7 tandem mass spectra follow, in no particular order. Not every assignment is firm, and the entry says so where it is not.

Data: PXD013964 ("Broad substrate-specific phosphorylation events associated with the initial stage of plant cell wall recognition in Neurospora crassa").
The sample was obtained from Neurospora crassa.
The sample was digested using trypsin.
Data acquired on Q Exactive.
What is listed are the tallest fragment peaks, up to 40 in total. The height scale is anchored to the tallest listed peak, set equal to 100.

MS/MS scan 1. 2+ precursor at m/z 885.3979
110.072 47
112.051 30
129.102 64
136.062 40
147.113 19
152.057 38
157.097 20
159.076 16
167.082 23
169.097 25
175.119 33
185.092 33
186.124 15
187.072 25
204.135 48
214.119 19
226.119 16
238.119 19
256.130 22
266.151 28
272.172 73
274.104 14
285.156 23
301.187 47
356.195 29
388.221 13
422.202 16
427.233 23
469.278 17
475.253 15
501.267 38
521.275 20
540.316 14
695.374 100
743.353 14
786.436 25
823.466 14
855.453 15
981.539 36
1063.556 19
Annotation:
147.113	y1+ +K
204.135	y2+ +G
301.187	y3+ +P
388.221	y4+ +S
475.253	y5+ +S
786.436	y8+ +PTL
185.092	b2+ +SP
256.130	b3+ +A
129.102	y1-H2O+
186.124	y2-H2O+
855.453	y9-H3PO4+
167.082	b2-H2O+
238.119	b3-H2O+
422.202	b5-H3PO4+
521.275	b6-H3PO4+
157.097	a2+
266.151	internal PAP
Peptide matches:
- SPAPS(+79.97)VPTS(+79.97)PTLSSPGK, probability 70%
- S(+79.97)PAPSVPTS(+79.97)PTLSSPGK, probability 10%
Localization is not certain.

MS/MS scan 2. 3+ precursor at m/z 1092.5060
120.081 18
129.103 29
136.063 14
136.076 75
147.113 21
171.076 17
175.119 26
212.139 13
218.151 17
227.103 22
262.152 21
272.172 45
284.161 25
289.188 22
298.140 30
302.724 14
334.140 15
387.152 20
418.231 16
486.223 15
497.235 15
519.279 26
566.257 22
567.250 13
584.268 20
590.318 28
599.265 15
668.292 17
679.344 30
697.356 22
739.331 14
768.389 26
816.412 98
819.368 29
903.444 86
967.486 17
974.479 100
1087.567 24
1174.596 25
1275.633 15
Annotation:
147.113	y1+ +K
218.151	y2+ +A
289.188	y3+ +A
418.231	y4+ +E
519.279	y5+ +T
590.318	y6+ +A
816.412	y8+ +PE
903.444	y9+ +S
974.479	y10+ +A
1087.567	y11+ +I
1174.596	y12+ +S
129.103	y1-H2O+
171.076	b2-H3PO4+
284.161	b3-H3PO4+
227.103	internal PE
298.140	internal PEA
599.265	internal PEATEA
136.076	Y immonium
Peptide matches:
- TS(+79.97)ISSGSIAQASTYSGSTAYTSIASPEATEAAK, probability 25%
- TSISSGS(+79.97)IAQASTYSGSTAYTSIASPEATEAAK, probability 15%
- TSISS(+79.97)GSIAQASTYSGSTAYTSIASPEATEAAK, probability 10%
- T(+79.97)SISSGSIAQASTYSGSTAYTSIASPEATEAAK, probability 10%
Localization is not certain.

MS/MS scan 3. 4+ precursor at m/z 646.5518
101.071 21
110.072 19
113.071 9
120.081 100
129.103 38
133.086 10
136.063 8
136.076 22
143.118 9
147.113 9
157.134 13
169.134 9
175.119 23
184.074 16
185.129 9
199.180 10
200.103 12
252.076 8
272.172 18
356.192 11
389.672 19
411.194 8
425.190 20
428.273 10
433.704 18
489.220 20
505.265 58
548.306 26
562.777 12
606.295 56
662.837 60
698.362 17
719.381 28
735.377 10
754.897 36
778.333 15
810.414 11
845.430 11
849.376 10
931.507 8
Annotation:
175.119	y1+ +R
272.172	y2+ +P
428.273	y3+ +R
505.265	y8++
562.777	y9++ +D
606.295	y10++ +S
662.837	y11++ +L
719.381	y12++ +L
754.897	y13++ +A
698.362	y6-NH3+
845.430	y7-NH3+
810.414	y14-NH3++
356.192	b4-H3PO4+
778.333	b8-H3PO4+
389.672	b8-H3PO4++
849.376	b9-H3PO4+
425.190	b9-H3PO4++
489.220	b10-H3PO4++
157.134	internal AL-CO
185.129	internal AL
200.103	internal AQ
101.071	Q immonium
120.081	F immonium
136.076	Y immonium
Peptide matches:
- S(+79.97)ASKYGSDAQALLSDFFGTERPR, probability 55%
- SAS(+79.97)KYGSDAQALLSDFFGTERPR, probability 25%
- SASKYGS(+79.97)DAQALLSDFFGTERPR, probability 20%
Localization is not certain.
Protein match: DUF4045 domain-containing protein (NCU00219, Q7RXK8) | Taxon: Neurospora crassa

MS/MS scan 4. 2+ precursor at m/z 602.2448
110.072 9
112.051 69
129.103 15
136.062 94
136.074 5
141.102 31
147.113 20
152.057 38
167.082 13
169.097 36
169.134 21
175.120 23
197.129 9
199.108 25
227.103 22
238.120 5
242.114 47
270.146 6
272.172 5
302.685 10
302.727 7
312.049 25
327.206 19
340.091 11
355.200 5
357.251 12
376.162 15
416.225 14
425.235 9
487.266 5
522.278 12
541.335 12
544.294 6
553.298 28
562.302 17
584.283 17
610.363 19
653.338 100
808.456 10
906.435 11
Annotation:
175.120	y1+ +R
416.225	y4+ +PGS
487.266	y5+ +A
376.162	y7++ +PS(+79.97)
340.091	b3+ +TGT(+79.97)
653.338	y7-H3PO4+
242.114	b3-H3PO4+
355.200	b4-H3PO4+
Peptide matches:
- TGT(+79.97)LPS(+79.97)APGSR, probability 55%
- T(+79.97)GTLPS(+79.97)APGSR, probability 45%
Localization is not certain.
Protein match: non-specific serine/threonine protein kinase (stk-40, Q7SBQ8) | Taxon: Neurospora crassa

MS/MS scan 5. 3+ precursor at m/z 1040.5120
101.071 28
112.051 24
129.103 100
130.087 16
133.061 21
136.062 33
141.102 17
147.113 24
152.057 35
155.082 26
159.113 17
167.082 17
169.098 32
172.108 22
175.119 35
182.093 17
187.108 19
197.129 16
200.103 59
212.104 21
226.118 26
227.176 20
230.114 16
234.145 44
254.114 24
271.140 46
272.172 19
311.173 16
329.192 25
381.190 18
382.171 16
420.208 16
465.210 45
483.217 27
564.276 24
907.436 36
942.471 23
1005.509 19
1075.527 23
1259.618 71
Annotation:
147.113	y1+ +K
234.145	y2+ +S
420.208	y4+ +AD
907.436	y9+
1075.527	y11+ +PA
1259.618	y13+ +PS
200.103	b2+ +QA
271.140	b3+ +A
129.103	y1-H2O+
130.087	y1-NH3+
1005.509	y20-H3PO4++
182.093	b2-H2O+
254.114	b3-NH3+
381.190	b4-H2O+
382.171	b4-NH3+
483.217	b5-NH3+
101.071	a1+
172.108	a2+
141.102	internal PA-CO
169.098	internal PA
197.129	internal PV
212.104	internal QT-H2O
230.114	internal QT
Peptide matches:
- QAAQTVADVKS(+79.97)PVQQTKPSPAPTSTTADSK, probability 80%
- QAAQTVADVKSPVQQT(+79.97)KPSPAPTSTTADSK, probability 10%
Localization is not certain.
Protein match: LsmAD domain-containing protein (NCU05400, Q1K8R9) | Taxon: Neurospora crassa

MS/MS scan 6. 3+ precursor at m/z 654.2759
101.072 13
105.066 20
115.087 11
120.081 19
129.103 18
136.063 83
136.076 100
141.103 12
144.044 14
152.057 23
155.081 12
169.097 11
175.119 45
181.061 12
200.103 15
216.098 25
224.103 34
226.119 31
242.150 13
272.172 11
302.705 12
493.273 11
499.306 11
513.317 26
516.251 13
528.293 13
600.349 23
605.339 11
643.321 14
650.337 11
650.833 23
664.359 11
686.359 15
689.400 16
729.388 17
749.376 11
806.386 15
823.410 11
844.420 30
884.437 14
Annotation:
175.119	y1+ +R
513.317	y4+ +PQL
600.349	y5+ +S
729.388	y6+ +E
844.420	y7+ +D
155.081	b2-H3PO4+
216.098	internal ASG
101.072	Q immonium
136.076	Y immonium
Peptide matches:
- T(+79.97)ASGEEDAYLDESPQLR, probability 35%
- TASGEEDAY(+79.97)LDESPQLR, probability 30%
- TAS(+79.97)GEEDAYLDESPQLR, probability 20%
Localization is not certain.
Protein match: Myosin type-2 heavy chain 2 (myo2, Q7SF97) | Taxon: Neurospora crassa

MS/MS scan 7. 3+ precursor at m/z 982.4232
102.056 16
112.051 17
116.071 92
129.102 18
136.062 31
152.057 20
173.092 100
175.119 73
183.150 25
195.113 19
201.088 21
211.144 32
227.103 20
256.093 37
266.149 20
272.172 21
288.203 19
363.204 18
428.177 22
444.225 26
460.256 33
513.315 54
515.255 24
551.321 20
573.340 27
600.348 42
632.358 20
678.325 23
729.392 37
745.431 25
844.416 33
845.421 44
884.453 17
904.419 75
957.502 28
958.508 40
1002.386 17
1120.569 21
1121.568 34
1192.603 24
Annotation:
116.071	y1+ +P
173.092	y2+ +G
551.321	y6+
745.431	y8+ +PP
1002.386	b18-H3PO4++
102.056	E immonium
Peptide matches:
- RIQGQVAEES(+79.97)PEDS(+79.97)GNDEVPPPPALGP, probability 60%